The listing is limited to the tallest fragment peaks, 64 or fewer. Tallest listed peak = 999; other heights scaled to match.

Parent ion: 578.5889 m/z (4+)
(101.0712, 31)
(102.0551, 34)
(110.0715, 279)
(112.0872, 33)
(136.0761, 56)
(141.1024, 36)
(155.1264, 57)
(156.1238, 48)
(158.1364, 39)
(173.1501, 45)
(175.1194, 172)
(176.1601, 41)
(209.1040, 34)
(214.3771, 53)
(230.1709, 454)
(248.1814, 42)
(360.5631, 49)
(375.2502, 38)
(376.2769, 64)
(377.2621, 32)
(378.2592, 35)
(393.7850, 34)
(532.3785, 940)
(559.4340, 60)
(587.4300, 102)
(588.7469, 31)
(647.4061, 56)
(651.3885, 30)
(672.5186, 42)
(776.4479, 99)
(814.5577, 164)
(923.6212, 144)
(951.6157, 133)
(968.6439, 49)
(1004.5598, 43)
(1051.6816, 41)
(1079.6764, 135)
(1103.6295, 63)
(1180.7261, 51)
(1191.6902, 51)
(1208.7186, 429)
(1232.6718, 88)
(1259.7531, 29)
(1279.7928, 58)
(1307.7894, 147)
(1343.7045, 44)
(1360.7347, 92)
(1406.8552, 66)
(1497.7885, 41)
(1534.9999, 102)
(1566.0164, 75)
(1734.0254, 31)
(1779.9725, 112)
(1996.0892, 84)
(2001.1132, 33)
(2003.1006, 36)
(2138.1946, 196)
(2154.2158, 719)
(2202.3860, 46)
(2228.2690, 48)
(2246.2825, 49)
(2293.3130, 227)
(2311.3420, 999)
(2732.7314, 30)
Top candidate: (tmt)-K(tmt)LNHQEVVEEDK(tmt)R
Confidence: confident
Could also be: none
PTMs: a TMT 6/10/11-plex tag on the N-terminus, a TMT 6/10/11-plex tag on K1 and a TMT 6/10/11-plex tag on K12
Formula: C92[13C]12H174N25[15N]3O30
Calculated mass: 2310.3264 Da
Observed mass: 2310.326 Da
Stretches of unproven order: L2-N3
Identified fragments: 2311.3420 p; 532.3785 y2; 230.1709 cleaved tag; 1208.7186 b6; 110.0715 Imm-H; 175.1194 y1; 814.5577 b3; 1307.7894 b7; 923.6212 a4; 1079.6764 b5; 951.6157 b4; 1779.9725 b11; 587.4300 b1; 776.4479 y4; 1360.7347 y9; 1232.6718 y8; 1406.8552 b8; 1103.6295 y7; 559.4340 a1; 1279.7928 a7; 647.4061 y3; 1191.6902 b6-NH3; 1180.7261 a6; 360.5631 b5(3+); 1343.7045 y9-NH3; 1004.5598 y6; 672.5186 a2; 1051.6816 a5; 1497.7885 y10; 102.0551 Imm-E; 112.0872 Imm-R-NH3; 101.0712 Imm-Q

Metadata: Organism: Homo sapiens. Enzyme used for proteolysis: trypsin. Spectrometer: Q Exactive HF-X. Where isotope peaks gave a fragment's charge, it was converted to its singly charged m/z.